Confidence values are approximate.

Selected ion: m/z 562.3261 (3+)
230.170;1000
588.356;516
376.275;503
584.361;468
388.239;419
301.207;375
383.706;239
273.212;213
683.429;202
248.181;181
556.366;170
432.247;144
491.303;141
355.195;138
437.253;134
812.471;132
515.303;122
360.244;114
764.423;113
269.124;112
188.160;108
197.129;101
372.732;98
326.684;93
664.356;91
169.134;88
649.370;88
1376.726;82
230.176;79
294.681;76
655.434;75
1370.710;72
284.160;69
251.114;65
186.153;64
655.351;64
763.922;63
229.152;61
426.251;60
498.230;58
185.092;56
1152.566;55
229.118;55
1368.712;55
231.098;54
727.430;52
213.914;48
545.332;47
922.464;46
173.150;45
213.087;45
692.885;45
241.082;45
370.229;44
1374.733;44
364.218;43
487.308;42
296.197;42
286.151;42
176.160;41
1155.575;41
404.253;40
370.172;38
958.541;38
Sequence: [TMT6plex]-ASPVVEERPDK[TMT6plex], 0.99
PTMs: a TMT 6/10/11-plex tag on the N-terminus and a TMT 6/10/11-plex tag on K11
Theoretical neutral mass: 1683.9561 Da
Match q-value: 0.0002
Observed mass: 1683.956 Da
Order taken from the database: P3-V4
Peak labels: 230.17 intact tag, 588.36 y3, 376.28 y1, 584.36 b4, 388.24 b2, 301.21 b1, 273.21 a1, 683.43 b5, 556.37 a4, 491.30 y2, 437.25 y5++, 812.47 b6, 360.24 a2, 197.13 PV internal, 372.73 y4++, 169.13 PV-CO internal, 649.37 y9++, 294.68 y3++, 655.43 a5, 284.16 SPV internal, 655.35 b10++, 498.23 ERPD internal, 185.09 SP internal, 229.12 VE internal, 727.43 y4-NH3, 213.09 PD internal, 692.89 y10++, 370.23 b2-H2O, 364.22 y4-NH3++, 296.20 PVV internal, 286.15 ER internal

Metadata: Sample: Mus musculus. Peptides were generated by digestion with trypsin. Spectra from Q Exactive HF, fragmentation method HCD.